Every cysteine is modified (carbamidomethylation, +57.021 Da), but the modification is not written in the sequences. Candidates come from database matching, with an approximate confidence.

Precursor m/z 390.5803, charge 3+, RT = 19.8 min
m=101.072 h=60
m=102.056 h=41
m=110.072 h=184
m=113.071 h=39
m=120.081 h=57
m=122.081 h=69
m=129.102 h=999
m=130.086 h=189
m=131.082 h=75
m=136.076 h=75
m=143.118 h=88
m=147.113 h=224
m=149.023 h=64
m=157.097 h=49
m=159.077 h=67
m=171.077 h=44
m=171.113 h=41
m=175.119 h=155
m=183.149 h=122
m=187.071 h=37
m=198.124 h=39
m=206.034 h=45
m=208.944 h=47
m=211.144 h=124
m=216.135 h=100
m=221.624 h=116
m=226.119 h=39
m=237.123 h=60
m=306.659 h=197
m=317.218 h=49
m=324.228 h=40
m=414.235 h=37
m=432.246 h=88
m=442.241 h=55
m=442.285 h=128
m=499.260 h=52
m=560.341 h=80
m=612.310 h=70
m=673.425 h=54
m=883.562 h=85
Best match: ASKPLIKDAVK
Confidence: high
Not ruled out: n/a
PTMs: none
Formula: C53H96N14O15
Calculated monoisotopic mass: 1168.7180 Da
Precursor mass error: +0.9 ppm
Share of listed intensity explained: 50%
Bonds covered: 7 of 10
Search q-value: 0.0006
Order not fixed by the main ion series: A1-S2, P4-L5, A9-V10
Annotated peaks:
* 129.102 = y1-H2O
* 130.086 = y1-NH3
* 131.082 = a2
* 147.113 = y1
* 159.077 = b2
* 317.218 = y3
* 324.228 = PLI internal
* 414.235 = y4-H2O
* 432.246 = y4
* 442.285 = y8++
* 560.341 = y5
* 673.425 = y6
* 883.562 = y8

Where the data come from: Species of origin: Macrostomum lignano. Recorded for this sample: strain: DV1. Proteolysis: trypsin. The instrument was Q Exactive, and the fragmentation method was HCD.